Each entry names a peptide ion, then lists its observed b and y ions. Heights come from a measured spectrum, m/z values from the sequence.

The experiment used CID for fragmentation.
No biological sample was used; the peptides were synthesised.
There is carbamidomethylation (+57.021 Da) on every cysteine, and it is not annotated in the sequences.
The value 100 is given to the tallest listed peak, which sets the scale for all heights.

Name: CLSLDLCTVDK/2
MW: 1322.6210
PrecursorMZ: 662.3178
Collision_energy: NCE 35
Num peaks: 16
262.140 6 y2
274.122 22 b2
361.154 22 b3
462.256 10 y4
474.238 3 b4
525.760 2 y9^2
589.265 10 b5
622.286 17 y5
702.349 5 b6
735.371 19 y6
850.398 45 y7
862.380 3 b7
963.427 27 b8
1050.514 100 y9
1062.496 4 b9
1177.523 5 b10

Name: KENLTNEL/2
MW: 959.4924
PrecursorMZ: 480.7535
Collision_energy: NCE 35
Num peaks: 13
243.140 21 b4^2
258.145 8 b2
261.145 14 y2
293.663 1 b5^2
372.188 12 b3
375.187 24 y3
415.206 71 b7^2
485.272 15 b4
586.320 43 b5
589.319 7 y5
700.362 30 b6
703.362 6 y6
829.405 100 b7

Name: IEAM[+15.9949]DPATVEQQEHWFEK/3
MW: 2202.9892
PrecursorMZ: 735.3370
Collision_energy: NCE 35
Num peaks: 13
243.134 4 b2
314.171 1 b3
438.206 1 y6^2
576.233 2 b5
609.303 2 y4
630.786 2 y9^2
680.320 2 y10^2
814.889 29 y13^2
872.402 21 y14^2
945.920 14 y15^2
981.439 100 y16^2
1003.463 2 y7
1045.960 13 y17^2